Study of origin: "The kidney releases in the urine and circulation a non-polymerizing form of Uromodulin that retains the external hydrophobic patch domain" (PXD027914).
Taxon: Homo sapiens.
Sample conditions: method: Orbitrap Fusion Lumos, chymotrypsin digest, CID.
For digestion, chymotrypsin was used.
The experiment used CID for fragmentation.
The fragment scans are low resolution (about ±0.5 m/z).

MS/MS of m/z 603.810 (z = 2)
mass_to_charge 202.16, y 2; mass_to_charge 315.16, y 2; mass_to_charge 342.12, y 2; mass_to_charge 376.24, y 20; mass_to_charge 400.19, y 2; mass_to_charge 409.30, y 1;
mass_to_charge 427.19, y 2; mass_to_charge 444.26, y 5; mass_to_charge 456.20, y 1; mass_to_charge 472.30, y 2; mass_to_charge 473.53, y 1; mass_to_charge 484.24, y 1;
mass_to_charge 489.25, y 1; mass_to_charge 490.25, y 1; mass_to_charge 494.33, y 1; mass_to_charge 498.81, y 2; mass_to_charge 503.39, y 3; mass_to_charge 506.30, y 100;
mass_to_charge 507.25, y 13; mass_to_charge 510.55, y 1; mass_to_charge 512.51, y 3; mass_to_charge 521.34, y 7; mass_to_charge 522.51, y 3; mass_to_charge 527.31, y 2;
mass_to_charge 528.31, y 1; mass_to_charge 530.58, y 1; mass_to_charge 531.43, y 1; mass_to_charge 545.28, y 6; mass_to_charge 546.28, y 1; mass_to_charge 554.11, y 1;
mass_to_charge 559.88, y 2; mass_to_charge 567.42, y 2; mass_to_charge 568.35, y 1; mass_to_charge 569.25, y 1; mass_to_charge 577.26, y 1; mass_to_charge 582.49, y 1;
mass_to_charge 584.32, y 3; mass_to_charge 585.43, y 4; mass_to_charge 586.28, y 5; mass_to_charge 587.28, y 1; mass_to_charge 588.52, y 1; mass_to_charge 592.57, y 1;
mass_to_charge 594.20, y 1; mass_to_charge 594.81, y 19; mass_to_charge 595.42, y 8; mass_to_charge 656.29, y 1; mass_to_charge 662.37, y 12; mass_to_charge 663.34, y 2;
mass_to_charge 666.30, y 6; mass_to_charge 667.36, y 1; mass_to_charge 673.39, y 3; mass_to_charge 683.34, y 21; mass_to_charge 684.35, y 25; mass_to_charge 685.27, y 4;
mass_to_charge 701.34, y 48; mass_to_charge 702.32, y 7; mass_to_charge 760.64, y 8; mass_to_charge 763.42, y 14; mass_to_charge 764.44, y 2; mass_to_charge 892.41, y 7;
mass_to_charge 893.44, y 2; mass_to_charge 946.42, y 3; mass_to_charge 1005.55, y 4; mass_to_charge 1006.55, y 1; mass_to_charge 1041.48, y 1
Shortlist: {"SNLETGVPSRF": 0.99}
Formula: C52H83N15O18
Monoisotopic mass: 1205.6041 Da
Bonds covered: 5 of 10
Taxon: Homo sapiens
Residues whose order the peaks leave open: S1-N2, G6-V7, P8-F11
Annotated peaks: y4 at 506.30, y6 at 662.37, y7 at 763.42, y8 at 892.41, y9 at 1005.55, y9(2+) at 503.39, b3 at 315.16, b4 at 444.26, b5 at 545.28, b7 at 701.34, b5-18 at 527.31, b6-18 at 584.32, b7-18 at 683.34, b7-17 at 684.35, a7 at 673.39, precursor-18(2+) at 594.81, y4+i at 507.25, b5+i at 546.28, y6+i at 663.34, b7-17+i at 685.27, b7+i at 702.32, y7+i at 764.44, y8+i at 893.44, y9+i at 1006.55